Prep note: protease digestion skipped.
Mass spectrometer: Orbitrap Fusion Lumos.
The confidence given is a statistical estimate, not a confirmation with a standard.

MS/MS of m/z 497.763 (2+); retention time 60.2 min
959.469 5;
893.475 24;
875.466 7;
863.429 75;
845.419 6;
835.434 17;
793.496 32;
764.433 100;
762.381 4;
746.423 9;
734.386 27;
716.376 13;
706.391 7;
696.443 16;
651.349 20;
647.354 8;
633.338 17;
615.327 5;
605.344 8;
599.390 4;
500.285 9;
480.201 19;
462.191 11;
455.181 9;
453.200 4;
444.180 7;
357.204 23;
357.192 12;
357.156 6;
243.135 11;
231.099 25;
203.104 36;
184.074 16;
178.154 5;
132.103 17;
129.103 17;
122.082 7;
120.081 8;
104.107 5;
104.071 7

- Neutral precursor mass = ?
  993.511 Da, which is the difference m/z − 1.00728 multiplied by 2.

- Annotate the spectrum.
  y1: 132.103
y5: 651.349
y6: 764.433
y7: 893.475
b2: 231.099
b4: 500.285
b5: 647.354
b6: 734.386
b7: 863.429
y2-18: 243.135
y5-18: 633.338
y6-18: 746.423
y7-18: 875.466
b6-18: 716.376
b7-18: 845.419
a2: 203.104
a6: 706.391
a7: 835.434
imm F: 120.081

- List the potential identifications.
  #1 TEIRFSEL, firm

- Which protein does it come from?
  Protein AAR2 homolog (AAR2, Q9Y312), residues 204 to 211.

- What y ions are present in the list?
  y1, y5, y6 and y7.